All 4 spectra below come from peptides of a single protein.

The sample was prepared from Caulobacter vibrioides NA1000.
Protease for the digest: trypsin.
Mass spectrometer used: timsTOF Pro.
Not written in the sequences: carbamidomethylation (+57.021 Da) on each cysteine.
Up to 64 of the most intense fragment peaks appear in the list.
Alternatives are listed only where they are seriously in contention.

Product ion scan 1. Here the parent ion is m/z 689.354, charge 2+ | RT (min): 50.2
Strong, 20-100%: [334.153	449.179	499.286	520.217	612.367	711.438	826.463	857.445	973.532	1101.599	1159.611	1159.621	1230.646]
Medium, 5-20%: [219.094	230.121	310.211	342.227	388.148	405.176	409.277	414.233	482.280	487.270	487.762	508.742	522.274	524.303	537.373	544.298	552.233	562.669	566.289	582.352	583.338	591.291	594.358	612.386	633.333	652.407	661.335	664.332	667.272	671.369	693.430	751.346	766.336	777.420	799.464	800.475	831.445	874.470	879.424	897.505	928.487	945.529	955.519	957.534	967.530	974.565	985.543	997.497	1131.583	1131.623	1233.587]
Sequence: SSKPVLVDFWAE
Confidence: high, 99%
Labelled peaks: 219.094: y2, 405.176: y3, 667.272: y5, 766.336: y6, 879.424: y7, 499.286: b5, 612.367: b6, 711.438: b7, 826.463: b8, 973.532: b9, 487.270: b9^2, 1159.611: b10, 1230.646: b11, 594.358: b6-H2O, 693.430: b7-H2O, 955.519: b9-H2O, 1131.623: a10, 310.211: int PVL, 334.153: int FW, 409.277: int PVLV, 449.179: int DFW, 520.217: int DFWA, 524.303: int PVLVD

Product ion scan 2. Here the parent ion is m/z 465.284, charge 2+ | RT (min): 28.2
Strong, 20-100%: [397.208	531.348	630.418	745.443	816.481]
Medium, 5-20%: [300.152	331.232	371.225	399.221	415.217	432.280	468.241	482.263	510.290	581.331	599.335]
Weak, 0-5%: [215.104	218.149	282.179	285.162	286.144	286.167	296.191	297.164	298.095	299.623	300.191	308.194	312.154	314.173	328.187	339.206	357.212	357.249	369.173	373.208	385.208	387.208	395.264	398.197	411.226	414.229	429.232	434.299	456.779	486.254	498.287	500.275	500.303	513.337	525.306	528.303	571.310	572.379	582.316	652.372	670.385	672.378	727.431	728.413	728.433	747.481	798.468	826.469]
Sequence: LADVVTIAK
Confidence: high, 99%
Labelled peaks: 218.149: y2, 331.232: y3, 432.280: y4, 531.348: y5, 630.418: y6, 745.443: y7, 816.481: y8, 300.152: b3, 399.221: b4, 498.287: b5, 599.335: b6, 513.337: y5-H2O, 727.431: y7-H2O, 728.413: y7-NH3, 798.468: y8-H2O, 581.331: b6-H2O, 371.225: a4, 456.779: p-NH3^2, 282.179: int VVT-H2O, 300.191: int VVT, 385.208: int ADVV, 415.217: int DVVT

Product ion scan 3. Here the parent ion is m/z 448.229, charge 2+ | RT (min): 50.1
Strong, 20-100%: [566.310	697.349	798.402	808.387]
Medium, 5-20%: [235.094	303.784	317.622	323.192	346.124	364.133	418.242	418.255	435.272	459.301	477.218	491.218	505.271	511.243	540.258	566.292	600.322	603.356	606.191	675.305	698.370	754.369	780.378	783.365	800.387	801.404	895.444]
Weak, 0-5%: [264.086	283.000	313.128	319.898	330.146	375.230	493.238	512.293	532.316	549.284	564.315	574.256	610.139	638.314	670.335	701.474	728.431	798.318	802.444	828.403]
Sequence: PTMMLFR
Confidence: fairly high, 95%
Labelled peaks: 435.272: y3, 566.310: y4, 697.349: y5, 798.402: y6, 330.146: b3, 418.242: y3-NH3, 549.284: y4-NH3, 780.378: y6-H2O, 346.124: int TMM-H2O, 364.133: int TMM, 477.218: int TMML

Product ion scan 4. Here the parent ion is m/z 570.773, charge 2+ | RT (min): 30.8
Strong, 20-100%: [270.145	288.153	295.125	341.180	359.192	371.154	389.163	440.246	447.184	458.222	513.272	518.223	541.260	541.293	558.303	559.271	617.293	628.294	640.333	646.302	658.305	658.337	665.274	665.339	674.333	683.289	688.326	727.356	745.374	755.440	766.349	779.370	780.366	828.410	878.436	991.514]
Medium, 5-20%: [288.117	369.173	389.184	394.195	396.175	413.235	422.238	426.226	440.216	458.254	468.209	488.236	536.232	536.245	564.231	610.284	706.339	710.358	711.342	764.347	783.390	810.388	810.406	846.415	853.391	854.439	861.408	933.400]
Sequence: STVAVTDATFE
Confidence: high, 99%
Labelled peaks: 295.125: y2, 396.175: y3, 683.289: y6, 853.391: y8, 288.153: b3, 359.192: b4, 458.254: b5, 674.333: b7, 745.374: b8, 846.415: b9, 564.231: y5-H2O, 665.274: y6-H2O, 764.347: y7-H2O, 270.145: b3-H2O, 341.180: b4-H2O, 440.246: b5-H2O, 541.293: b6-H2O, 727.356: b8-H2O, 828.410: b9-H2O, 288.117: int TDA, 389.163: int TDAT

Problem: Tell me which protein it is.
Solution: Thioredoxin (CCNA_03653, A0A0H3CDN9).

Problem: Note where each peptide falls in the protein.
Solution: STVAVTDATFE (2-12), SSKPVLVDFWAE (18-29), LADVVTIAK (48-56), PTMMLFR (75-81).

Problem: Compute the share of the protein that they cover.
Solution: Out of 110 residues, 39; that is 35%.